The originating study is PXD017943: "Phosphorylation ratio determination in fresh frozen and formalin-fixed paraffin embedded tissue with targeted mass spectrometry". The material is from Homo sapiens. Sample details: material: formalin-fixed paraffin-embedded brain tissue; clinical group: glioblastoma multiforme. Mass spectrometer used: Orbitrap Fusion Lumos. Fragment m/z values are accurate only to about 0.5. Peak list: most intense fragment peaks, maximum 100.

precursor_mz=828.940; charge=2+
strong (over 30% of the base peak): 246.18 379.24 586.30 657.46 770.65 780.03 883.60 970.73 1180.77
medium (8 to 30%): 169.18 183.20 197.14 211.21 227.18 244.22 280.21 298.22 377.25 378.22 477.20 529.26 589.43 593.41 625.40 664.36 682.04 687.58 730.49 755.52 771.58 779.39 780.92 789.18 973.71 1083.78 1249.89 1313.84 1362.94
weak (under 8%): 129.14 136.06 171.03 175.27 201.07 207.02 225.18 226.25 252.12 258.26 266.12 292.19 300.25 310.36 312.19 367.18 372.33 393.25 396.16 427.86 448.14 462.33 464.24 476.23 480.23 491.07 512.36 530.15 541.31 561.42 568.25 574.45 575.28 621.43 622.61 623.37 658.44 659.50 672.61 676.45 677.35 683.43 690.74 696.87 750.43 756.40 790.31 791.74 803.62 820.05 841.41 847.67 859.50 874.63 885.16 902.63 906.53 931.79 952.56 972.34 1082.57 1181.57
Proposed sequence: VPLS[Phospho]PLSLLAGPADAR [strong, 90%]; IWTKGSLALIPS[Phospho]YK [very weak, 5%]
Elemental formula: C71H122N19O24P | Cleavages seen: 13 of 15 | Order taken from the database: P12-D14
Assigned peaks for the first candidate: y1 = 175.27 | y2 = 246.18 | y5 = 529.26 | y6 = 586.30 | y7 = 657.46 | y8 = 770.65 | y9 = 883.60 | y10 = 970.73 | y11 = 1083.78 | y12 = 1180.77 | y15^2 = 779.39 | b2 = 197.14 | b3 = 310.36 | b4 = 477.20 | b5 = 574.45 | b6 = 687.58 | y5-17 = 512.36 | y6-18 = 568.25 | y10-18 = 952.56 | y13-98 = 1249.89 | y13-98^2 = 625.40 | y14-98 = 1362.94 | y14-98^2 = 682.04 | y15-98^2 = 730.49 | b3-18 = 292.19 | b4-98 = 379.24 | b5-98 = 476.23 | b6-98 = 589.43 | b7-98 = 676.45 | b9-98 = 902.63 | b10-98 = 973.71 | b14-98 = 1313.84 | a2 = 169.18 | a6 = 659.50 | parent-98^2 = 780.03 | y5+i = 530.15 | y7+i = 658.44 | y8+i = 771.58